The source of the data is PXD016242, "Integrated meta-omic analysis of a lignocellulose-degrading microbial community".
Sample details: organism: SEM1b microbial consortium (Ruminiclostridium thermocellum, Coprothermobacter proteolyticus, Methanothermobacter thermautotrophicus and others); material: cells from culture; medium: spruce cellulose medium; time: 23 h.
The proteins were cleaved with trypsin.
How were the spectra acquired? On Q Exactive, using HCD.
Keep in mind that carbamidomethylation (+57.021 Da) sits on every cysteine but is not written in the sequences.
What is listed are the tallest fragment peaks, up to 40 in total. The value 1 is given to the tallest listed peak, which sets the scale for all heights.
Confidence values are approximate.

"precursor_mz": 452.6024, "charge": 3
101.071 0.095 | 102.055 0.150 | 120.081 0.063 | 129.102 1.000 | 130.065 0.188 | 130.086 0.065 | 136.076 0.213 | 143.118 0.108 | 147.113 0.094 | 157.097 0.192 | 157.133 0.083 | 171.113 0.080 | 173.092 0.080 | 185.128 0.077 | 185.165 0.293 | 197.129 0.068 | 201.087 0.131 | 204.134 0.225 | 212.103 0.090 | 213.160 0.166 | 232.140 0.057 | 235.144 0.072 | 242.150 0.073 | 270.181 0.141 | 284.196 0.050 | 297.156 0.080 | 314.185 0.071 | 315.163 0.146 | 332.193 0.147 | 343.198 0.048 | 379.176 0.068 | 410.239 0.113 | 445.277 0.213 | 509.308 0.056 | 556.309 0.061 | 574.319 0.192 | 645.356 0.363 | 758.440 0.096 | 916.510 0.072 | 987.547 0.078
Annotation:
* 147.113 = y1
* 204.134 = y2
* 332.193 = y3
* 445.277 = y4
* 574.319 = y5
* 645.356 = y6
* 758.440 = y7
* 916.510 = y9
* 987.547 = y10
* 157.097 = b2
* 270.181 = b3
* 130.086 = y1-17
* 315.163 = y3-17
* 556.309 = y5-18
* 509.308 = b6-18
* 129.102 = a2
* 143.118 = internal VA-28
* 157.133 = internal AL-28
* 171.113 = internal VA
* 173.092 = internal AE-28
* 185.128 = internal AL
* 185.165 = internal VI-28
* 201.087 = internal AE
* 213.160 = internal VI
* 242.150 = internal LQ
* 284.196 = internal IVA
* 343.198 = internal ASAL
* 101.071 = imm Q
* 102.055 = imm E
Rank 1: GVIVASALAELQGK
Conf.: 99%
Close rivals: none close
Formula: C60H106N16O19; Calculated mass: 1354.7820 Da; Precursor mass error: +2.5 ppm; Cleavages seen: 11 of 13